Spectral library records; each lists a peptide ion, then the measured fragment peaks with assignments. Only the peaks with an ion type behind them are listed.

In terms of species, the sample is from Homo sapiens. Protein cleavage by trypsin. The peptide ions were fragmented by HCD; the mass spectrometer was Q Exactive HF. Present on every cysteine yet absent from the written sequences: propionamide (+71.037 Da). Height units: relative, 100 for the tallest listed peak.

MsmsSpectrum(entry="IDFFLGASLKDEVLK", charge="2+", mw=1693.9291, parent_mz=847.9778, mzs=[120.0811, 129.1025, 130.0865, 147.1129, 171.1135, 201.1233, 229.1186, 233.1654, 235.1068, 242.1512, 242.1849, 260.1973, 261.1602, 263.1033, 267.1499, 295.1445, 342.2053, 344.1470, 359.2651, 376.1875, 408.2285, 410.1712, 444.2503, 472.2411, 488.3101, 495.2617, 523.2568, 530.3106, 585.3253, 586.8484, 603.3371, 608.3489, 636.3441, 660.3867, 731.4335, 733.9185, 734.4210, 764.3966, 791.4325, 791.9328, 833.4187, 838.9779, 844.5180, 931.5469, 1002.5879, 1041.5985, 1059.6067, 1172.6918, 1207.6367, 1319.7612, 1336.6827, 1435.7572], intensities=[82, 29, 14, 27, 3, 7, 28, 7, 4, 3, 4, 21, 6, 9, 15, 15, 3, 3, 5, 63, 4, 24, 4, 4, 9, 21, 25, 7, 8, 14, 13, 5, 5, 12, 12, 18, 18, 3, 9, 9, 4, 4, 10, 28, 18, 5, 100, 46, 7, 13, 10, 9], annotation=["immonium F", "y1-H2O", "y1-NH3", "y1", "LG internal", "a2", "b2", "FL-CO internal", "DF-CO internal", "LGA internal", "y2-H2O", "y2", "FL internal", "DF internal", "FF-CO internal", "FF internal", "EVL internal", "DEV internal", "y3", "b3", "FFL internal", "DFF internal", "SLKD internal", "KDEV internal", "y4", "a4", "b4", "y10++", "y5-H2O", "y11++", "y5", "a5", "b5", "y12++", "y6", "y13++", "y13++ M+1", "b7", "y14++", "y14++ M+1", "b8-H2O", "parent-H2O++", "y7", "y8", "y9", "y10-H2O", "y10", "y11", "b11", "y12", "b12", "b13"])
Est. probability: 0.99